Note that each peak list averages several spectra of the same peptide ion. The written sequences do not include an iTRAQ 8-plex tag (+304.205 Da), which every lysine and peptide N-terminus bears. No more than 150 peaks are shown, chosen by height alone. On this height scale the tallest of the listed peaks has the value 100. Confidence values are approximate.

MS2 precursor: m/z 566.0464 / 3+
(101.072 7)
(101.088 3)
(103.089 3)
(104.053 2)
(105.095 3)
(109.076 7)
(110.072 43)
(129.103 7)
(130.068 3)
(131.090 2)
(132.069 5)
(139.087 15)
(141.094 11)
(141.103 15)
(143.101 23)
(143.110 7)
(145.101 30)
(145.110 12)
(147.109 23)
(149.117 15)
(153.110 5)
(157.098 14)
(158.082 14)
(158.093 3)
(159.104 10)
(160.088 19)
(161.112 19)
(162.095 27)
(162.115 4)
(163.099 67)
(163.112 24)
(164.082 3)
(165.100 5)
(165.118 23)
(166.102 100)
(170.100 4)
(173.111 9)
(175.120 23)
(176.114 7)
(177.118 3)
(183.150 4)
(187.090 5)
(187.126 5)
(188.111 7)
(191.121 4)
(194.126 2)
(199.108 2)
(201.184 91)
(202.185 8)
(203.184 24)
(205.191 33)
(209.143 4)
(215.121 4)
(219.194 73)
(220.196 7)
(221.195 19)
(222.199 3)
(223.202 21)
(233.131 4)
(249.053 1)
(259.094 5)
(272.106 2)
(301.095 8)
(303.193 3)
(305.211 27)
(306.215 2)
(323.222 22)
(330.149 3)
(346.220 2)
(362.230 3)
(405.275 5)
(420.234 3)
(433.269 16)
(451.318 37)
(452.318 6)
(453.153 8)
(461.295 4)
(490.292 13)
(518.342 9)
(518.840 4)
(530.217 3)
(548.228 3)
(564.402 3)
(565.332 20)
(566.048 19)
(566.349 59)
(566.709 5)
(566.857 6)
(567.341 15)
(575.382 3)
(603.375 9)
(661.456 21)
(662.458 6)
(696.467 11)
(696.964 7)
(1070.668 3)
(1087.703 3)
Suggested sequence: QGIKPLK
How sure: 90%
Competing matches: none
Calculated mass: 1695.1175 Da
Protein match: DNA polymerase I (polA, P00582)
Species: Escherichia coli
Order taken from the database: none
Matched peaks:
451.318,y1
564.402,y2
661.456,y3
433.269,b1
490.292,b2
603.375,b3
518.342,b4(2+)
405.275,a1
575.382,a3
566.048,precursor(3+)
101.072,imm Q
305.211,intact tag
306.215,intact tag iso1
452.318,y1 iso1
518.840,b4(2+) iso1
662.458,y3 iso1

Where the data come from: The sample is from Escherichia coli. How were the ions fragmented? By HCD.